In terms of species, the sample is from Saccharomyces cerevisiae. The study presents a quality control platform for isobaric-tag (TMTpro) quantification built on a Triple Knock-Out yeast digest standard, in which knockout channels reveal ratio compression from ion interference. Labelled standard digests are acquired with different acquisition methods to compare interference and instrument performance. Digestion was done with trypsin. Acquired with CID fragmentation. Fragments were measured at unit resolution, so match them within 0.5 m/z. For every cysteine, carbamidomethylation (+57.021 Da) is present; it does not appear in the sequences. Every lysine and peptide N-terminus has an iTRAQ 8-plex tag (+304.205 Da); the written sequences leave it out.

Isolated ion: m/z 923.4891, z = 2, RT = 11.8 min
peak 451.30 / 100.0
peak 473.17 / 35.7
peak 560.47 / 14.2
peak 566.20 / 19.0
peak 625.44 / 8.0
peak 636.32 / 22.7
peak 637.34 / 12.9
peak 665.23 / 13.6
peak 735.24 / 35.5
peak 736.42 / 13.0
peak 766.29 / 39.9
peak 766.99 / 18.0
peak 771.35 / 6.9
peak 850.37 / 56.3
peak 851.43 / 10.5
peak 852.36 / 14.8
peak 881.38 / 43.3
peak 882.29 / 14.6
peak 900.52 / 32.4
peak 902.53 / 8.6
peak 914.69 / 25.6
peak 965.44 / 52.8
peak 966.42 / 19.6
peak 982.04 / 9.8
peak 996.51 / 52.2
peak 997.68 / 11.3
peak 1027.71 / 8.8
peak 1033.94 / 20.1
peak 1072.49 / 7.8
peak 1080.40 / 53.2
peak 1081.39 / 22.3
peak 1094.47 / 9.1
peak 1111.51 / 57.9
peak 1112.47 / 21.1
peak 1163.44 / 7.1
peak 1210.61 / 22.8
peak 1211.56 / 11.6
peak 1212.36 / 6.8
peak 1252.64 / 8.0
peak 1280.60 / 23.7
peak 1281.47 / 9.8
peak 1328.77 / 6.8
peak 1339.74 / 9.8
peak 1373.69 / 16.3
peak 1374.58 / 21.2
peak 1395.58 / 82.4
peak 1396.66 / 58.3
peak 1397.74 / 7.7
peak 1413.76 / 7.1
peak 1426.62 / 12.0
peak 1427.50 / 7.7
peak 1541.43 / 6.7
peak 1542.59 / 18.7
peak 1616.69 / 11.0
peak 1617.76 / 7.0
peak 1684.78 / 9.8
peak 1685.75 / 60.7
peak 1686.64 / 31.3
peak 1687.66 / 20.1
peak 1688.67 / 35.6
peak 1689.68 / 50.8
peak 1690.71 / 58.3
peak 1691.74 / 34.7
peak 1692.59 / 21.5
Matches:
1. PAYVDDDTVDK | 99%
Modifications: only the fixed ones; Monoisotopic mass: 1844.9617 Da; Error: +1.0 ppm; Backbone bonds with an ion: 9 of 10; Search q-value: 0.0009; From protein: Glucose-6-phosphate 1-dehydrogenase (ZWF1, P11412); Residues: 303-313; Protein's organism: Saccharomyces cerevisiae; Precursor neutral mass: 1844.964 Da
Peak labels: {"451.30": "y1", "1395.58": "b10", "1396.66": "b10+i", "1111.51": "y7", "850.37": "b5", "1080.40": "b7", "965.44": "b6", "996.51": "y6", "881.38": "y5", "766.29": "y4", "473.17": "b2", "735.24": "b4", "914.69": "prec-H2O^2", "1280.60": "b9", "1210.61": "y8", "636.32": "b3", "1081.39": "b7+i", "1112.47": "y7+i", "966.42": "b6+i", "566.20": "y2", "1373.69": "y9", "882.29": "y5+i", "665.23": "y3", "736.42": "b4+i", "1426.62": "y10-H2O", "1211.56": "y8+i", "997.68": "y6+i", "851.43": "b5+i", "1281.47": "b9+i", "1094.47": "y7-NH3", "1252.64": "a9", "1427.50": "y10-H2O+i", "1163.44": "b8-H2O"}